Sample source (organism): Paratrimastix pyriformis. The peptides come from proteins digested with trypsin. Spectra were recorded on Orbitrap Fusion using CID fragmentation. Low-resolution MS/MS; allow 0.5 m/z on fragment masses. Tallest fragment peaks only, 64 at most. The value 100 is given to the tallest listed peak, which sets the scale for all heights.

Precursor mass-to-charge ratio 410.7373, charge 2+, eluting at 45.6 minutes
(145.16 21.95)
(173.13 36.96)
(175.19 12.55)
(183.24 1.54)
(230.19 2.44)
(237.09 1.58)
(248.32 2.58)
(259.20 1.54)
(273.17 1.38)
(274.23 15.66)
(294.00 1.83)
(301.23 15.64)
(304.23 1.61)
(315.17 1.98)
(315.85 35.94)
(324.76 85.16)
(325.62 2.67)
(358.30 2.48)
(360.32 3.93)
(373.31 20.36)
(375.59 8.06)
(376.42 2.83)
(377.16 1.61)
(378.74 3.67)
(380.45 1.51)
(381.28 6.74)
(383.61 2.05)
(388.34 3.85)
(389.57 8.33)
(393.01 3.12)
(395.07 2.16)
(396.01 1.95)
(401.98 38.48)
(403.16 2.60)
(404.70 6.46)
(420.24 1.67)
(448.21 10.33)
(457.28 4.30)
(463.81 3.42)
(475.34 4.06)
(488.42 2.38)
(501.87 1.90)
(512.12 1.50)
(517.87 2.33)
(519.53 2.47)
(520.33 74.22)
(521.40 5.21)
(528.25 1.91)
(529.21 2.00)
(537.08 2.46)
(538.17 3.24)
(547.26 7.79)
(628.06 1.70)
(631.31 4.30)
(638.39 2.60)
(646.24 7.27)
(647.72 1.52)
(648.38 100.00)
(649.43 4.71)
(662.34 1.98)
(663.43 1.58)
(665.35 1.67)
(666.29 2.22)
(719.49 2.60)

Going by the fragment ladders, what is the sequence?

The precursor sits at m/z 410.7373 with charge 2+, so the neutral mass is 819.460 Da.

y series from the C-terminal end, starting value H2O + H+ (19.018):
y1 175.19: +156.17 = R
y2 274.23: +99.04 = V
y3 373.31: +99.08 = V
y4 520.33: +147.02 = F
y5 648.38: +128.05 = Q
y6 719.49: +71.11 = A
How far from the last y ion to MH+? 100.98 = T

The b-ion series, read from the N-terminus, with a start of 1.007 (one proton):
b2 173.13: +172.12 = a gap (could be A + T, or D + G, in either order)
b3 301.23: +128.10 = Q
b4 448.21: +146.98 = F
b5 547.26: +99.05 = V
Last b -> MH+ - H2O (whole peptide): 255.20 = a gap (could be R + V, in either order)

The matching sequence is TAQFVVR, which has a calculated mass of 819.460 Da.

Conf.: confident, 99%
Annotation:
648.38	y5
324.76	y5^2+
520.33	y4
401.98	precursor-H2O^2+
173.13	b2
145.16	a2
373.31	y3
274.23	y2
301.23	b3
175.19	y1
448.21	b4
547.26	b5
521.40	y4 13C
649.43	y5 13C
360.32	y6^2+
719.49	y6
529.21	b5-H2O